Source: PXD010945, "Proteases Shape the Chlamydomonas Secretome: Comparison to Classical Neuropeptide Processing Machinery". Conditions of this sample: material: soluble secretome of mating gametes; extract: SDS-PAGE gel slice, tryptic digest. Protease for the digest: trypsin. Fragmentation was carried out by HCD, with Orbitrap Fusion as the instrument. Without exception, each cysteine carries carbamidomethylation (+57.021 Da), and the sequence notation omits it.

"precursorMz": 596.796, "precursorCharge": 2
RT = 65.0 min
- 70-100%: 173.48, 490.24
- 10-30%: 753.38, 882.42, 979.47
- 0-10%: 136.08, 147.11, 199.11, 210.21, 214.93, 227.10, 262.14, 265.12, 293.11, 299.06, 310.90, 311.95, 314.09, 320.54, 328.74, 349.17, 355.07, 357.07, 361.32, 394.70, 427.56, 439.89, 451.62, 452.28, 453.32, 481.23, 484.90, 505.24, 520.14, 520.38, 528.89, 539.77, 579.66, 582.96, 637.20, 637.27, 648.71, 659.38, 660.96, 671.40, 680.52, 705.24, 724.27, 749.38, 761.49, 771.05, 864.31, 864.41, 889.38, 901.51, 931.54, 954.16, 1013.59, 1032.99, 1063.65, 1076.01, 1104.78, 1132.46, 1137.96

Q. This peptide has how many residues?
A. Residue count: 12.

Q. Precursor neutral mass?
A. The value is 1191.577 Da, the product of (m/z − 1.00728) and 2.

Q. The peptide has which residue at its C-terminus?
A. Lysine (K)

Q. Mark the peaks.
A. y1 147.11, y2 262.14, y3 349.17, y9-18^2 481.23, y9^2 490.24, y10^2 539.77, y7 753.38, y8-18 864.41, y8 882.42, y9 979.47

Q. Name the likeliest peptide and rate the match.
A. GGVPEGSFLSDK
Reliability: 99%

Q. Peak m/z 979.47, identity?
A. m/z 979.47: y9, the last 9 residues (PEGSFLSDK), charge 1+.

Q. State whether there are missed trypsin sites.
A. No.

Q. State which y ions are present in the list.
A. y1, y2, y3, y7, y8, y9 and y10.